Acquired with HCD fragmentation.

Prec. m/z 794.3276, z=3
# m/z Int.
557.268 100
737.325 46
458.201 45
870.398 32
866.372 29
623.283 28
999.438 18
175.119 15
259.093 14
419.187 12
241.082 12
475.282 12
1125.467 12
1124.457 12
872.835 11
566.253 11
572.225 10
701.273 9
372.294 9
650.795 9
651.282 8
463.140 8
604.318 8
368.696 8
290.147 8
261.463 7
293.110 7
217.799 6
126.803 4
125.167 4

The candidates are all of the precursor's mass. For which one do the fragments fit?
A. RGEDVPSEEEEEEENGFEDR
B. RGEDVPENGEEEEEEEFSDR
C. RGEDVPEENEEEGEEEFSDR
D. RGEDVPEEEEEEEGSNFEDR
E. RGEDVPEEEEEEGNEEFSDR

A fits best.

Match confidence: very high, 99%
Peak labels: 175.119 y1, 241.082 internal EE-H2O, 259.093 internal EE, 290.147 y2, 419.187 y3, 458.201 b4, 557.268 b5, 566.253 y4, 572.225 internal PSEEE, 623.283 y5, 737.325 y6, 866.372 y7, 870.398 b8, 999.438 b9, 1124.457 y9, 1125.467 y9 isotope